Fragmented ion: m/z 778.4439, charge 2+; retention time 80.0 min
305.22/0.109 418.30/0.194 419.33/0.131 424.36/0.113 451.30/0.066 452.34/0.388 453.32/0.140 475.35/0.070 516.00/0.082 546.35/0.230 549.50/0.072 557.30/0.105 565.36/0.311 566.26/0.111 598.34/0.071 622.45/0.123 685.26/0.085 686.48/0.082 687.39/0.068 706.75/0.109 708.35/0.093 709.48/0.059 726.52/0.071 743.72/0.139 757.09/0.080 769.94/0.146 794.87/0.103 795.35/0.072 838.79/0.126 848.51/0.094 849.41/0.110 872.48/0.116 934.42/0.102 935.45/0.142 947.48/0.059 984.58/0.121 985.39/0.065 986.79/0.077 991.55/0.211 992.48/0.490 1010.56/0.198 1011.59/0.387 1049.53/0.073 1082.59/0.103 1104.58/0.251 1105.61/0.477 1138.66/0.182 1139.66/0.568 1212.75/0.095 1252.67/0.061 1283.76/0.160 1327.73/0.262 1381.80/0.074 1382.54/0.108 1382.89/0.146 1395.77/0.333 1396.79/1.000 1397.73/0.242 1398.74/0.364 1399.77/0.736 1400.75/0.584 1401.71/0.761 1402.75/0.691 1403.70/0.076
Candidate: (+304.21)-FLGPEVTYAVR (fairly high, 90%)
Modifications: a TMTpro tag on the N-terminus
Molecular formula: C67[13C]7H115N15[15N]2O19
Theoretical neutral mass: 1554.8731 Da
Error: +0.1 ppm
Explained intensity: 17%
From protein: OmpA-like domain-containing protein (KY5_5146, A0A291QFB2)
Observed mass: 1554.873 Da
Peak identities:
| m/z | ion |
|---|---|
| 305.22 | y5++ |
| 708.35 | y6 |
| 934.42 | y8 |
| 991.55 | y9 |
| 1104.58 | y10 |
| 452.34 | b1 |
| 565.36 | b2 |
| 622.45 | b3 |
| 848.51 | b5 |
| 947.48 | b6 |
| 1381.80 | b10 |
| 424.36 | a1 |
| 453.32 | b1 isotope |
| 566.26 | b2 isotope |

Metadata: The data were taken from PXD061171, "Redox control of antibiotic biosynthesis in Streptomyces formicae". The sample under study is from Streptomyces formicae. Conditions of this sample: material: whole-cell biomass; medium: SFM agar; time: 5 days growth. The digestion used trypsin. Acquired on Orbitrap Eclipse with CID. Low-resolution MS/MS; allow 0.5 m/z on fragment masses.